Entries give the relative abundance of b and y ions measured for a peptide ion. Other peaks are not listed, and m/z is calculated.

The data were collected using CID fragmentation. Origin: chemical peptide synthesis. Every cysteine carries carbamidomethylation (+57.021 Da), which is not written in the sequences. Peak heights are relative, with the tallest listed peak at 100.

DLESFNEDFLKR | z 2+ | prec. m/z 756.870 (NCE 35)
229.118 8 b2
303.214 9 y2
358.161 10 b3
404.222 1 y6++
416.298 11 y3
445.193 9 b4
461.243 10 y7++
534.777 9 y8++
563.366 55 y4
578.293 97 y9++
592.261 4 b5
642.815 73 y10++
669.814 2 b11++
678.393 40 y5
699.357 100 y11++
706.304 4 b6
807.436 28 y6
835.347 11 b7
921.479 81 y7
950.374 9 b8
1068.547 45 y8
1097.442 3 b9
1155.579 63 y9
1210.526 5 b10
1284.622 17 y10
1338.621 1 b11

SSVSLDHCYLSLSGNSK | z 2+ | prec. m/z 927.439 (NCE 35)
274.140 1 b3
348.188 6 y3
361.172 4 b4
403.224 1 y8++
405.209 27 y4
474.256 9 b5
492.241 54 y5
525.221 2 b9++
564.771 2 y10++
589.283 11 b6
605.325 31 y6
625.280 6 b11++
633.301 40 y11++
681.822 4 b12++
692.357 94 y7
725.338 4 b13++
726.342 36 b7
747.356 25 y13++
753.848 3 b14++
790.872 100 y14++
805.441 45 y8
810.870 1 b15++
840.406 19 y15++
854.386 15 b16++
883.923 10 y16++
886.372 34 b8
968.505 54 y9
1049.436 39 b9
1128.535 85 y10
1162.520 91 b10
1249.552 28 b11
1265.594 100 y11
1362.636 37 b12
1380.621 60 y12
1449.668 18 b13
1493.705 11 y13
1506.689 5 b14
1580.737 10 y14
1620.732 12 b15
1679.806 1 y15
1707.764 5 b16
1766.838 1 y16

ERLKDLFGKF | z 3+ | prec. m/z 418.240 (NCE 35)
166.086 41 y1
176.105 1 y3++
200.121 1 b3++
249.639 2 y4++
264.169 2 b4++
286.151 9 b2
294.181 6 y2
306.181 8 y5++
321.682 37 b5++
351.203 28 y3
363.695 9 y6++
378.224 31 b6++
399.235 10 b3
451.758 7 b7++
480.269 12 b8++
484.284 3 y8++
498.271 66 y4
527.330 35 b4
544.317 100 b9++
562.335 3 y9++
611.355 20 y5
642.357 18 b5
726.382 9 y6
755.441 2 b6
854.477 1 y7
902.509 4 b7
959.531 4 b8

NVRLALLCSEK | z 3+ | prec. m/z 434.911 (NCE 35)
147.113 4 y1
182.097 1 y3++
214.119 18 b2
242.156 4 b4++
262.113 19 y4++
276.155 4 y2
277.674 26 b5++
318.655 48 y5++
334.216 45 b6++
363.187 19 y3
370.220 3 b3
375.197 32 y6++
390.758 70 b7++
467.257 1 y8++
470.773 17 b8++
483.304 7 b4
514.289 14 b9++
523.218 100 y4
545.308 84 y9++
554.341 32 b5
578.811 9 b10++
594.842 18 y10++
636.302 55 y5
667.425 37 b6
749.386 22 y6
780.509 6 b7
820.423 1 y7
933.507 1 y8
940.540 1 b8

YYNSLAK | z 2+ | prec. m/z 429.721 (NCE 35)
147.113 2 y1
218.150 3 y2
266.658 1 y5++
327.134 23 b2
331.234 1 y3
348.190 1 y6++
418.266 7 y4
441.177 1 b3
528.209 1 b4
532.309 100 y5
641.293 1 b5
695.372 22 y6
712.330 1 b6